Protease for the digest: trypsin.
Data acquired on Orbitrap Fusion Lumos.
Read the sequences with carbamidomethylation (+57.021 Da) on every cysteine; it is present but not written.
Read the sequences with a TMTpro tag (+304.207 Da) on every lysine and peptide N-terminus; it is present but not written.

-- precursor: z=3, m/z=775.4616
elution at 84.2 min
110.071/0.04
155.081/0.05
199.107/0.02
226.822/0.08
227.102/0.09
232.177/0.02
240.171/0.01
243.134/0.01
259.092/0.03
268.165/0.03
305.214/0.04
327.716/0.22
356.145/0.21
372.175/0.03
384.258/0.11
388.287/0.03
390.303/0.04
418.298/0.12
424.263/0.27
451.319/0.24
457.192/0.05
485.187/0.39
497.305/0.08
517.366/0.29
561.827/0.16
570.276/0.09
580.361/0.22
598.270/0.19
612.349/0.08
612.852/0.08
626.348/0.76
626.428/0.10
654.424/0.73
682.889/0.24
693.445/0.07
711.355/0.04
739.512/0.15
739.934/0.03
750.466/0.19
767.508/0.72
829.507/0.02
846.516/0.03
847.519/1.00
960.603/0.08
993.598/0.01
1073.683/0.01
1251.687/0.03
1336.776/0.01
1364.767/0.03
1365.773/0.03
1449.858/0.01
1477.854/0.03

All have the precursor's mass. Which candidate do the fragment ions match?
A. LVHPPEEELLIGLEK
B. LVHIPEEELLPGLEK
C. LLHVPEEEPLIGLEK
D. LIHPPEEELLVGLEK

The peptide is LVHIPEEELLPGLEK (B).

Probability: 99%
Marked peaks: 110.071 imm(H), 155.081 int PG, 199.107 int PE-CO, 227.102 int PE, 243.134 int EL, 259.092 int EE, 268.165 int LPG, 305.214 cleaved tag, 327.716 b3^2+, 356.145 int PEE, 372.175 int EEL, 384.258 b4^2+, 390.303 a1, 418.298 b1, 424.263 y5^2+, 451.319 y1, 485.187 int PEEE, 497.305 b6^2+, 517.366 b2, 561.827 b7^2+, 580.361 y2, 598.270 int PEEEL, 626.348 b8^2+, 626.428 a3, 654.424 b3, 682.889 b9^2+, 693.445 y3, 711.355 int PEEELL, 739.512 a4, 750.466 y4, 767.508 b4, 829.507 y5-H2O, 847.519 y5, 960.603 y6, 993.598 b6, 1073.683 y7, 1251.687 b8, 1336.776 a9, 1364.767 b9, 1365.773 b9 iso1, 1449.858 a10, 1477.854 b10